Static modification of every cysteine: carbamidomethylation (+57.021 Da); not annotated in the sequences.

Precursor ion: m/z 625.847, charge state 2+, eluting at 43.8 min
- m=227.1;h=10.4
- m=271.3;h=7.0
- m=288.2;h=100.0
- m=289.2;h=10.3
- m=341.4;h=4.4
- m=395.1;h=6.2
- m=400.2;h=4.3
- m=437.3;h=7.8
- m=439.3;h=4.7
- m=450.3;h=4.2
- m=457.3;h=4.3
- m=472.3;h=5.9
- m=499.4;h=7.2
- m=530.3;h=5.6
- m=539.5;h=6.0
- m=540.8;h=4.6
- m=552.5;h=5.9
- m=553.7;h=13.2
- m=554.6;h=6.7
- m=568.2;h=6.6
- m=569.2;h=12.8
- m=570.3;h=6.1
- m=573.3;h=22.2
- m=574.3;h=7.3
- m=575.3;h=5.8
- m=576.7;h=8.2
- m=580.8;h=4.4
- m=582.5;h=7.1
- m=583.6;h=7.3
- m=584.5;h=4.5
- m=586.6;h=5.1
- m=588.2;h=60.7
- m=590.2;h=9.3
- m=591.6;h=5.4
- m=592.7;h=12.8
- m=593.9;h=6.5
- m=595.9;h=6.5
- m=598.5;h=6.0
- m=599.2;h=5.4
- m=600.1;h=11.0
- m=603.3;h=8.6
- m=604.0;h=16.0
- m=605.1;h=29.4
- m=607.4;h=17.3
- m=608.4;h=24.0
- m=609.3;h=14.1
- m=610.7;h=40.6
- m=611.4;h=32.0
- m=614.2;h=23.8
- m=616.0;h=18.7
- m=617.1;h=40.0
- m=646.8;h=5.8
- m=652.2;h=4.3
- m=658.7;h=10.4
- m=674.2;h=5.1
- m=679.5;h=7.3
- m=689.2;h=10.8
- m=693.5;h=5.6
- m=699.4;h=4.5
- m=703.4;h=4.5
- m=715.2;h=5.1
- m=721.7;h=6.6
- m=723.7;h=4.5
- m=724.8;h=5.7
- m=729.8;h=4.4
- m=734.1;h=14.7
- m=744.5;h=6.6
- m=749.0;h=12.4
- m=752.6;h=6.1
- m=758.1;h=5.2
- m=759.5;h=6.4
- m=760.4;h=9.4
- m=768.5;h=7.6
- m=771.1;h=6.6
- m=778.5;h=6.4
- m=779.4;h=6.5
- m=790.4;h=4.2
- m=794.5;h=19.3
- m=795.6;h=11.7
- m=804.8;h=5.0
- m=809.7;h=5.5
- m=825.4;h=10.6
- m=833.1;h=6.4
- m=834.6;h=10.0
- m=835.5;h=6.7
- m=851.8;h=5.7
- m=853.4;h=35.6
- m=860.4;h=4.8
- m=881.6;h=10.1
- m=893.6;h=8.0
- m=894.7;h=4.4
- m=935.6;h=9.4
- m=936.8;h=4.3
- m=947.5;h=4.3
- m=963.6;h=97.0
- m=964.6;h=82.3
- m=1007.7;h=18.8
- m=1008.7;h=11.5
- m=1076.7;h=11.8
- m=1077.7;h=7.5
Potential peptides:
#1 SRNVYTLEIR, 0.99
Mods: none
Monoisotopic mass: 1249.6779 Da
Explained intensity: 31%
Bonds covered: 7 of 9
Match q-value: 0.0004
Protein match: Titin (Ttn, A2ASS6)
Location: 34974-34983
Protein's organism: Mus musculus
Precursor neutral mass: 1249.679 Da
Residues whose order the peaks leave open: S1-R2, Y5-T6
Annotation: 288.2 is y2; 530.3 is y4; 794.5 is y6; 893.6 is y7; 1007.7 is y8; 457.3 is b4; 834.6 is b7; 963.6 is b8; 1076.7 is b9; 439.3 is b4-H2O; 603.3 is b5-NH3; 703.4 is b6-H2O; 693.5 is a6; 935.6 is a8; 617.1 is p-H2O^2+; 795.6 is y6 13C; 835.5 is b7 13C; 894.7 is y7 13C; 1008.7 is y8 13C; 1077.7 is b9 13C

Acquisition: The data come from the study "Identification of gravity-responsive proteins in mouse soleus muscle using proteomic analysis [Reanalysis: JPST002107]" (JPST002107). Organism of origin: Mus musculus. The protease here was trypsin. For these measurements the instrument was LTQ Orbitrap Elite and fragmentation was done by CID. Expect fragment mass errors of up to 0.5 m/z.